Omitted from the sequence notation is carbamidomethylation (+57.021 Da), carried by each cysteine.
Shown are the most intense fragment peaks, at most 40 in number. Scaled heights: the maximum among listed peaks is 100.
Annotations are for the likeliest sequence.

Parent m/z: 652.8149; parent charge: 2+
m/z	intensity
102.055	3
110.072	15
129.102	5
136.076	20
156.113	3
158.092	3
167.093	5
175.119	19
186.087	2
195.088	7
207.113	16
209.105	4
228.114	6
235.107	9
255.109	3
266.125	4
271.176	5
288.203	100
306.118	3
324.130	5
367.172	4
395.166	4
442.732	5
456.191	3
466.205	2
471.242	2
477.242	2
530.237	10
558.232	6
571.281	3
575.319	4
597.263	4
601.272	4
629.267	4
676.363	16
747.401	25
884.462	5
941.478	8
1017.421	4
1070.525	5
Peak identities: 175.119 [y1], 288.203 [y2], 575.319 [y5], 676.363 [y6], 747.401 [y7], 884.462 [y8], 442.732 [y8++], 941.478 [y9], 471.242 [y9++], 1070.525 [y10], 571.281 [y11++], 235.107 [b2], 558.232 [b5], 629.267 [b6], 1017.421 [b10], 158.092 [y1-NH3], 271.176 [y2-NH3], 207.113 [a2], 530.237 [a5], 601.272 [a6], 167.093 [internal-GH-CO], 195.088 [internal-GH], 209.105 [internal-HA], 266.125 [internal-GHA], 306.118 [internal-EGH-H2O], 324.130 [internal-EGH], 367.172 [internal-GHAT], 395.166 [internal-AEGH], 102.055 [imm. E], 110.072 [imm. H], 136.076 [imm. Y]
Matches:
1) YAEGHATTADIR, probability 99%
Modified residues: none | Chemical formula: C55H85N17O20 | Calculated mass: 1303.6157 Da | Matched intensity: 91% | Bonds covered: 9 of 11 | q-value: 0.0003 | Source protein: succinate dehydrogenase (PTTT1_LOCUS43282, A0A8J9SUC5) | Order taken from the database: T8-D10

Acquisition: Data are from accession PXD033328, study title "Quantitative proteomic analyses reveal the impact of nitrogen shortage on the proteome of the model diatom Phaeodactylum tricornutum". Sampled organism(s): Phaeodactylum tricornutum. Conditions of this sample: strain: Pt1 CCMP2561; material: cells; time: 7 days. The proteins underwent trypsin digestion. The spectra come from Q Exactive HF, and fragmentation was by HCD.